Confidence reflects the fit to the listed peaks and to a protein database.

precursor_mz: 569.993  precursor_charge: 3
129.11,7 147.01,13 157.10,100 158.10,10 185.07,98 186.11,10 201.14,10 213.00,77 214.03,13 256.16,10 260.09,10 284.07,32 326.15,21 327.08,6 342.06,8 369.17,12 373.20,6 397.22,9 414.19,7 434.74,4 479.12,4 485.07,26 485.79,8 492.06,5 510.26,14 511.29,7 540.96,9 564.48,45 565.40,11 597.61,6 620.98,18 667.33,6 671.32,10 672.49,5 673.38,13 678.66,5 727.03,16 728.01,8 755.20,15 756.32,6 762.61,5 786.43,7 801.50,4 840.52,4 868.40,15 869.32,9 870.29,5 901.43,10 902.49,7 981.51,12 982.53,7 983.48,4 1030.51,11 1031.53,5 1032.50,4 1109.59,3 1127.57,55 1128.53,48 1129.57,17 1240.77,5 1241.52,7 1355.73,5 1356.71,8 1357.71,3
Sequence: SPKTTVLIKSANTGYK
Certainty: 0.99
Elemental formula: C76H130N20O24 | Share of listed intensity explained: 38% | Cleavages seen: 9 of 15 | Neutral mass: 1706.957 Da | Order taken from the database: K3-T4, T5-L7, S10-N12, G14-Y15
Identified fragments:
mz,ion
129.11,y1-H2O
147.01,y1
157.10,a2
185.07,b2
397.22,b4-NH3
414.19,b4
434.74,y8^2
485.07,b9^2
540.96,y15^3
620.98,b12^2
671.32,b13^2
762.61,y14^2
840.52,b8
868.40,y8
869.32,y8 iso1
981.51,y9
982.53,y9 iso1
1109.59,b11-NH3
1240.77,b12

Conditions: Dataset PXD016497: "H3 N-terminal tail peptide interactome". Organism of origin: Xenopus laevis. The enzyme used for digestion was trypsin. Peptides were fragmented with HCD and the spectra were recorded on Orbitrap Fusion. The fragment scans are low resolution (about ±0.5 m/z).